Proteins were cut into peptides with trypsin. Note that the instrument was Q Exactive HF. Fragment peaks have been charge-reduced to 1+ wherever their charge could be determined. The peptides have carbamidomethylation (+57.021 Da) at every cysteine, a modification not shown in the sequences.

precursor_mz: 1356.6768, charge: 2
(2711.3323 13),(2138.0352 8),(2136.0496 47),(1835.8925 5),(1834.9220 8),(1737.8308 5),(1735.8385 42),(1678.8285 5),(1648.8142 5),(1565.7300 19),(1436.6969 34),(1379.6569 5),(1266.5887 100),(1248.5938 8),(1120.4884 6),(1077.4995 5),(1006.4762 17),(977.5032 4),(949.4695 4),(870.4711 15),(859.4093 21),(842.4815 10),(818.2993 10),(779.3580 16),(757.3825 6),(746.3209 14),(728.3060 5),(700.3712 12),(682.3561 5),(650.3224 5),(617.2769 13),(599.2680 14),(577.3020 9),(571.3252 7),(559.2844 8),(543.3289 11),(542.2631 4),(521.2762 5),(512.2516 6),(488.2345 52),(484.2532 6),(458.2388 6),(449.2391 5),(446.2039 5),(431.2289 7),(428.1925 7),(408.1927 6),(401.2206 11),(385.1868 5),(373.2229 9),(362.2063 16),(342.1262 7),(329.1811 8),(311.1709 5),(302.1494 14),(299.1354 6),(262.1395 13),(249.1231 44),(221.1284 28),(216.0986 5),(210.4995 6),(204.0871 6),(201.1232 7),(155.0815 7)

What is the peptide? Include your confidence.
TFLSQPGFVGLEGLPYFLEEPEDK - confident, 99%

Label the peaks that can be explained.
y2 262.14 | y4 488.23 | y5 617.28 | y6 746.32 | y7 859.41 | y8 1006.48 | y10 1266.59 | y11 1379.66 | y12 1436.70 | y13 1565.73 | y14 1678.83 | y15 1735.84 | y16 1834.92 | y19 2136.05 | b2 249.12 | b3 362.21 | b4 449.24 | b5 577.30 | b9 977.50 | y5-H2O 599.27 | y6-H2O 728.31 | y10-H2O 1248.59 | b4-H2O 431.23 | b5-H2O 559.28 | a2 221.13 | int. PG 155.08 | int. LS 201.12 | int. SQ 216.10 | int. PGF 302.15 | int. LSQ-H2O 311.17 | int. LSQ 329.18 | int. PGFV 401.22 | int. PYF 408.19 | int. PGFVG 458.24 | int. LPYF 521.28 | int. PGFVGL 571.33 | int. PYFLE 650.32 | int. PYFLEE 779.36

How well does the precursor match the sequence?
That is an error of +0.7 ppm, since the calculated m/z is 1356.6758.

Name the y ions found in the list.
y2, y4, y5, y6, y7, y8, y10, y11, y12, y13, y14, y15, y16 and y19.

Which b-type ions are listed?
b2, b3, b4, b5 and b9.